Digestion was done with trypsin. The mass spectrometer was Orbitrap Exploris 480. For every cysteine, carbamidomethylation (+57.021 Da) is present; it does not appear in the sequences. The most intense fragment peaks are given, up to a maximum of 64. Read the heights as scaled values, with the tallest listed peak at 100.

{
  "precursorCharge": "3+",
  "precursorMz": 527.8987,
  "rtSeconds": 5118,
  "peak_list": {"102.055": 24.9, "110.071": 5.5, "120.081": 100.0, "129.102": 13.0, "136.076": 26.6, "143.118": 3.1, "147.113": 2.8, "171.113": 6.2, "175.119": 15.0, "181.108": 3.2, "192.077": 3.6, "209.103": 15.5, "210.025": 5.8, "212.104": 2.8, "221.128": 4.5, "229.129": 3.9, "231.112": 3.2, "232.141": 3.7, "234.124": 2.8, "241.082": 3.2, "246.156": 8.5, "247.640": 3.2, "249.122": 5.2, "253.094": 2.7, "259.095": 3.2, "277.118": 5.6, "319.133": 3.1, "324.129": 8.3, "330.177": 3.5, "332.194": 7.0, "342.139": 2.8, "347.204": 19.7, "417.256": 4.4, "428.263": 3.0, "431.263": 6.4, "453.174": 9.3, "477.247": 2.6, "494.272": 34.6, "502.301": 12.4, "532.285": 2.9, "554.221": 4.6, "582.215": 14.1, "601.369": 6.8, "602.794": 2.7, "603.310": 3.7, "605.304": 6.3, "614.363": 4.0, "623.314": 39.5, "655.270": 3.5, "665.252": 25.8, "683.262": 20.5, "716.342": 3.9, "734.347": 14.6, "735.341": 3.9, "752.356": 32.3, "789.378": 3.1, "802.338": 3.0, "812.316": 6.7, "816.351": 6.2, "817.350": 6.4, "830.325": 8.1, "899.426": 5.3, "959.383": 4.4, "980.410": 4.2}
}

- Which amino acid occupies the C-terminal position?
  Arginine (R).

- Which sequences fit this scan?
  AHDEETFEEFTAR
Estimated probability: 99%

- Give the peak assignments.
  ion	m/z
y1	175.119
y2	246.156
y3	347.204
y4	494.272
y4^2	247.640
y5	623.314
y6	752.356
y7	899.426
b2	209.103
b3	324.129
b4	453.174
b5	582.215
b6	683.262
b6^2	342.139
b7	830.325
b8	959.383
y2-NH3	229.129
y3-NH3	330.177
y4-NH3	477.247
y5-H2O	605.304
y6-H2O	734.347
b6-H2O	665.252
b7-H2O	812.316
a2	181.108
a5	554.221
a6	655.270
a7	802.338
TF-CO internal	221.128
TF-H2O internal	231.112
EE-H2O internal	241.082
TF internal	249.122
HD internal	253.094
EE internal	259.095
FE internal	277.118
imm(E)	102.055
imm(H)	110.071
imm(F)	120.081

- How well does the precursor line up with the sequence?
  The mass error is 0.0 ppm, as the calculated m/z is 527.8987.

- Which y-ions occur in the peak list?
  y1, y2, y3, y4, y5, y6 and y7.